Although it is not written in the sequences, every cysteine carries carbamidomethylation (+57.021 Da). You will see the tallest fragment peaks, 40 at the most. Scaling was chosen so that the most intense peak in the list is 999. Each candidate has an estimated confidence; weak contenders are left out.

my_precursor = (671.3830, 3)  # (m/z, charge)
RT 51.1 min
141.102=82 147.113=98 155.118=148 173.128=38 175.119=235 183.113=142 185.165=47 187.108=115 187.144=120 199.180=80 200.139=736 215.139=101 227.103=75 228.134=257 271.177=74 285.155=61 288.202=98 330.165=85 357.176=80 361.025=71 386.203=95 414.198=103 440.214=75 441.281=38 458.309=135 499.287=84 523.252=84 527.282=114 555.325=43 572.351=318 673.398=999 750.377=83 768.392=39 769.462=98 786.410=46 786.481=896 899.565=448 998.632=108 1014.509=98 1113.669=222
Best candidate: NIEGLGTTIDVILTNGILR
Match confidence: high, 99%
Not ruled out: none in contention
Modifications: none
Formula: C88H154N24O29
Theoretical neutral mass: 2011.1314 Da
Mass error: -2.1 ppm
Cleavages seen: 13 of 18
Protein: Eukaryotic translation initiation factor 5B (PF3D7_0607000, C6KSR8)
Protein positions: 625-643
Neutral mass: 2011.127 Da
Labelled peaks: 175.119 [y1] | 187.144 [internal TI-CO] | 200.139 [a2] | 215.139 [internal TI] | 228.134 [b2] | 271.177 [y2-NH3] | 285.155 [internal NGI] | 288.202 [y2] | 330.165 [internal TID] | 357.176 [b3] | 386.203 [a4] | 414.198 [b4] | 441.281 [y4-NH3] | 458.309 [y4] | 499.287 [a5] | 527.282 [b5] | 555.325 [y5-NH3] | 572.351 [y5] | 673.398 [y6] | 768.392 [b8-H2O] | 769.462 [y7-NH3] | 786.481 [y7] | 899.565 [y8] | 998.632 [y9] | 1014.509 [b10] | 1113.669 [y10]

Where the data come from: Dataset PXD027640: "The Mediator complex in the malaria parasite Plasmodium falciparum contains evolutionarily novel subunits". The analysed material came from Plasmodium falciparum 3D7. Sample details: strain: 3D7; genotype: PfMed31 HA-tagged; treatment: bait: PfMed31-HA. Proteins were digested with trypsin. These spectra were measured on Q Exactive.